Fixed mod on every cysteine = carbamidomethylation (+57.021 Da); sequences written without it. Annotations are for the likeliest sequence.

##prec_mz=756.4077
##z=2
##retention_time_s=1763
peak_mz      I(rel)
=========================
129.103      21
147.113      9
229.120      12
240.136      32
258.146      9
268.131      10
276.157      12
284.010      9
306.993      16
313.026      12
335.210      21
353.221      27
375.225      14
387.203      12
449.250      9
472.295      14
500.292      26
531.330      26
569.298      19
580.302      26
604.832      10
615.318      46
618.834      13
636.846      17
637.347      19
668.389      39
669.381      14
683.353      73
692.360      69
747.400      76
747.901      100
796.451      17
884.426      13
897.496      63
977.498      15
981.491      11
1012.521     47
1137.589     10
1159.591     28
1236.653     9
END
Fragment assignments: 129.10 y1-18, 147.11 y1, 229.12 int. VE, 240.14 b2, 258.15 y2-18, 276.16 y2, 335.21 b3-18, 353.22 b3, 375.23 y3, 449.25 y7^2+, 472.30 a4, 500.29 b4, 531.33 y4, 569.30 b9^2+, 580.30 y9^2+, 615.32 b5, 618.83 b10^2+, 636.85 y10^2+, 637.35 y10^2+ isotope, 668.39 y5, 683.35 b11^2+, 747.40 precursor-18^2+, 747.90 precursor-17^2+, 796.45 y6, 897.50 y7, 981.49 b8, 1012.52 y8, 1137.59 b9, 1159.59 y9, 1236.65 b10
Candidate: [Gln->pyro-Glu]-QKLFDTQHRVEK
How sure: confident
Modifications: cyclisation to pyroglutamate on the N-terminus | Calculated mass: 1510.7892 Da | Precursor error: +7.7 ppm | Backbone bonds with an ion: 10 of 11 | From protein: tRNA wybutosine-synthesizing protein 2 homolog (TRMT12, Q53H54) | Residues: 40-51 | Taxon: Homo sapiens | Precursor neutral mass: 1510.801 Da

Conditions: The sample originates from Homo sapiens. Proteolysis was carried out with trypsin. Which fragmentation method? HCD.